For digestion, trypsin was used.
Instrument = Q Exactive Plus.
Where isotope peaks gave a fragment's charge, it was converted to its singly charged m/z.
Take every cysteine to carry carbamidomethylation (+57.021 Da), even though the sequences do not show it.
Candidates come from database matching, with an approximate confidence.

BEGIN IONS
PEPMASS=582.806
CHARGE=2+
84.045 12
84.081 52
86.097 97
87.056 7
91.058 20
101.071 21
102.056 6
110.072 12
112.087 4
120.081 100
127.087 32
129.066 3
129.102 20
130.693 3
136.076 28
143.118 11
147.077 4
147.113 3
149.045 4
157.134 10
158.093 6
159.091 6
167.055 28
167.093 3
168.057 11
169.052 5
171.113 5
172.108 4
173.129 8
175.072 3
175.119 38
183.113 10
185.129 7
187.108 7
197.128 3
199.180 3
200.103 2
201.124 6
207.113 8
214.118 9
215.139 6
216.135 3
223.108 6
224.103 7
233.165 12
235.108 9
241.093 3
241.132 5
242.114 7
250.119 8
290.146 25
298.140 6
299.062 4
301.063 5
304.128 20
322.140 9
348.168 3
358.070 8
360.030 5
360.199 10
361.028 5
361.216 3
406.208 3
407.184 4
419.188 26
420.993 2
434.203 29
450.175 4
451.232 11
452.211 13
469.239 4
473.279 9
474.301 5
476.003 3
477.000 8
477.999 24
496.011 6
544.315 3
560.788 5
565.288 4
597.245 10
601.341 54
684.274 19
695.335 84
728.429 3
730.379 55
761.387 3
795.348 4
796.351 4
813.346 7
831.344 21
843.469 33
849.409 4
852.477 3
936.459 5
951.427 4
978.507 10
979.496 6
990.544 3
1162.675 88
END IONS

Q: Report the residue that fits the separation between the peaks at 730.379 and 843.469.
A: The peaks are 113.090 apart, matching leucine or isoleucine (L/I) with residue mass 113.084.

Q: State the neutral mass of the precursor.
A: Evaluating 2 × (m/z − 1.00728) gives 1163.597 Da.

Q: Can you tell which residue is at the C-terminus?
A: R = arginine.

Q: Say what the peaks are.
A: 84.045 is imm(E-H2O), 86.097 is imm(L/I), 101.071 is imm(Q), 102.056 is imm(E), 112.087 is imm(R-NH3), 120.081 is imm(F), 147.077 is a2, 158.093 is y1-NH3, 175.072 is b2, 175.119 is y1, 304.128 is b3-H2O, 322.140 is b3, 360.199 is y3, 473.279 is y4, 544.315 is y5, 601.341 is y6, 730.379 is y7, 843.469 is y8, 990.544 is y9

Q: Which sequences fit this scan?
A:
  SSFLEGALGQR - near certain, 99%

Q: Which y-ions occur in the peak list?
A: y1, y3, y4, y5, y6, y7, y8 and y9.

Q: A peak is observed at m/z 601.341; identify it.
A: The signal at m/z 601.341 is annotated y6: the last 6 residues (GALGQR), charge 1+.

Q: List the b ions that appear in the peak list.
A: b2 and b3.

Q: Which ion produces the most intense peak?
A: The ion imm(F) accounts for m/z 120.081: the immonium ion of phenylalanine.